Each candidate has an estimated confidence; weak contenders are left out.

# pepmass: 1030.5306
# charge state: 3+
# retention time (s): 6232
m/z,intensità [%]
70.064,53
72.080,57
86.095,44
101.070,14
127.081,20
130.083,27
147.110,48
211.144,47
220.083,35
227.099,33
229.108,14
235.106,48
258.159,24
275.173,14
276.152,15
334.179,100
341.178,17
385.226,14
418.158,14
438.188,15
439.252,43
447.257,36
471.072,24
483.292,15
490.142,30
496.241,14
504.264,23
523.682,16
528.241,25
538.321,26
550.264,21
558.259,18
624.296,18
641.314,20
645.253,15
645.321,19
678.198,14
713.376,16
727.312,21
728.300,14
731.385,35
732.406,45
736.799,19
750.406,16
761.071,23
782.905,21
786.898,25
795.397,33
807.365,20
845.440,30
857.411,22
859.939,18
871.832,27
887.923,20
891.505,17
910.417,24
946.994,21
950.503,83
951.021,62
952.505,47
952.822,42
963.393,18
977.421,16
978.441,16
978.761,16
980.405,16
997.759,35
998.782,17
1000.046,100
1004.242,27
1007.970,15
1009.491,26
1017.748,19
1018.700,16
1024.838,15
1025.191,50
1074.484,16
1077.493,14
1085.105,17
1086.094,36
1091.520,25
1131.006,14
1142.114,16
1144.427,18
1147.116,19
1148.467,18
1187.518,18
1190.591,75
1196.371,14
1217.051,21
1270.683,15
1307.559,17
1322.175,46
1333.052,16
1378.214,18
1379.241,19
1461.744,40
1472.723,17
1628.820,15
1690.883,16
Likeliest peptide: YAVICQENGLVPIVEPEILVDGPHDIEK [0.99]
Modified residues: none; Calculated monoisotopic mass: 3088.5791 Da; Precursor mass error: -2.9 ppm; Matched intensity: 48%; Bond coverage: 18 of 27; Precursor neutral mass: 3088.570 Da; Order not fixed by the main ion series: Y1-A2, Q6-E7, P12-I13, V14-E15, P16-L19, G22-P23, D25-I26
Peak labels: 334.18 is b3 | 1000.05 is y18^2+ | 950.50 is y17^2+ | 1190.59 is b11 | 72.08 is imm(V) | 70.06 is imm(P) | 147.11 is y1 | 235.11 is b2 | 211.14 is internal PI | 1322.18 is y24^2+ | 86.10 is imm(L/I) | 439.25 is internal PIVE | 1461.74 is y13 | 447.26 is b4 | 731.39 is y13^2+ | 795.40 is y7 | 845.44 is y15^2+ | 1009.49 is y9 | 786.90 is y14-18^2+ | 1091.52 is b10 | 910.42 is y8 | 504.26 is y4 | 550.26 is b5 | 807.37 is b7 | 641.31 is y5 | 624.30 is y5-17 | 1085.11 is y20^2+ | 1142.11 is y21^2+ | 978.44 is b9 | 1074.48 is b10-17 | 1270.68 is y23^2+ | 276.15 is y2 | 1024.84 is precursor-17^3+ | 1628.82 is b15 | 101.07 is imm(Q) | 496.24 is y9-18^2+

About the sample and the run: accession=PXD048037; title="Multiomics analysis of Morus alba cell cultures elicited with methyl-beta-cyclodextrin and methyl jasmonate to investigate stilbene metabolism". The analysed material came from Morus alba. Conditions of this sample: material: suspension culture cells; extract: total protein, phenol extraction, tryptic digest. Enzyme used for proteolysis: trypsin. Spectra were acquired by CID fragmentation; the instrument was 6550 iFunnel Q-TOF LC/MS.